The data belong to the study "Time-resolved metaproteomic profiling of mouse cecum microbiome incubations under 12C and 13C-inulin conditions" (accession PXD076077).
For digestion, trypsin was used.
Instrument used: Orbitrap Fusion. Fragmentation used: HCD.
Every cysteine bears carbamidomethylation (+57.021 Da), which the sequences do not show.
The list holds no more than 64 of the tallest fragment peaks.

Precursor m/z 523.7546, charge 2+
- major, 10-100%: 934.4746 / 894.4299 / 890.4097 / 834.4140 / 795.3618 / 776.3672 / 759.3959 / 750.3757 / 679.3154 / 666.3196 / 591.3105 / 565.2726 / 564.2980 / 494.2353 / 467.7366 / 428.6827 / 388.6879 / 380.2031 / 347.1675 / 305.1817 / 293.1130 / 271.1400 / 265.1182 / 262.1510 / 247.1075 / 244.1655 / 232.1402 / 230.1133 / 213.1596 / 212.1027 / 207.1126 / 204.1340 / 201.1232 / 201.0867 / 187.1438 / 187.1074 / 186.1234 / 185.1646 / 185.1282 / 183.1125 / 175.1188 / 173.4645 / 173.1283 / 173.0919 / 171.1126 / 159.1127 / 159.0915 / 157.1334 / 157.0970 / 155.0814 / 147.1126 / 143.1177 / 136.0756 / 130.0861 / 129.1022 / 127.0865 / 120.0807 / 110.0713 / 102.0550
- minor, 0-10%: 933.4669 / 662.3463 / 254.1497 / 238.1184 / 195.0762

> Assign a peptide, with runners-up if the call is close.
1. GVNPNAFDGR (99%)

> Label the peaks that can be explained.
120.0807 F immonium
129.1022 a2
157.0970 b2
175.1188 y1
232.1402 y2
271.1400 b3
347.1675 y3
388.6879 y7^2+
494.2353 y4
565.2726 y5
679.3154 y6
776.3672 y7
890.4097 y8

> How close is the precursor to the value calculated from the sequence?
Calculated m/z: 523.7543; error: +0.5 ppm.